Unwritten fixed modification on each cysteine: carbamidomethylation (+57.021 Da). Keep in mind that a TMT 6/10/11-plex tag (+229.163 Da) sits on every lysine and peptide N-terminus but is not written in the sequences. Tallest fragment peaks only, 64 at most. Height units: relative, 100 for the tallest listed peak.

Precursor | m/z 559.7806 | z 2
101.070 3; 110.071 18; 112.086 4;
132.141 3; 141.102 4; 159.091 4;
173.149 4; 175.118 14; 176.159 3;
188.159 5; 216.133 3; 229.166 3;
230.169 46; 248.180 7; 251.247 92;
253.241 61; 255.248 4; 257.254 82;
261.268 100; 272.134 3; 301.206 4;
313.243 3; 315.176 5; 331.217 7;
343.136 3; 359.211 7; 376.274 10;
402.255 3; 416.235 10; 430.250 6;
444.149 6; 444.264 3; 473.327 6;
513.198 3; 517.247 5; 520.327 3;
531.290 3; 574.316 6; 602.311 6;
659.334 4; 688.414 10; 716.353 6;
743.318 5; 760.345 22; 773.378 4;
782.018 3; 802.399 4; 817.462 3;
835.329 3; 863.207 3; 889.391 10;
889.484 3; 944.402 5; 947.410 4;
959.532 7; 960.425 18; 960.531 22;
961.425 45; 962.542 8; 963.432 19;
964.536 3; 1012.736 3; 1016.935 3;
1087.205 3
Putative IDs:
#1 EGWGGGGNR [0.90]
Precursor mass error: -0.1 ppm
Protein: Myosin I (MGAL_10B069192, A0A8B6C3L8)
Position in protein: 896-904
Taxon: Mytilus galloprovincialis
Order taken from the database: G7-N8
Peak labels: 175.118 [y(1)], 517.247 [y(6)], 760.345 [y(8)], 359.211 [b(1)], 416.235 [b(2)], 602.311 [b(3)], 659.334 [b(4)], 716.353 [b(5)], 773.378 [b(6)], 272.134 [y(2)-NH3], 743.318 [y(8)-NH3], 331.217 [a(1)], 574.316 [a(3)], 112.086 [Imm-R-NH3], 159.091 [Imm-W], 230.169 [cleaved tag]

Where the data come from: The sample under study is from Mytilus galloprovincialis. Digestion was done with trypsin. Acquisition was done on LTQ Orbitrap Elite.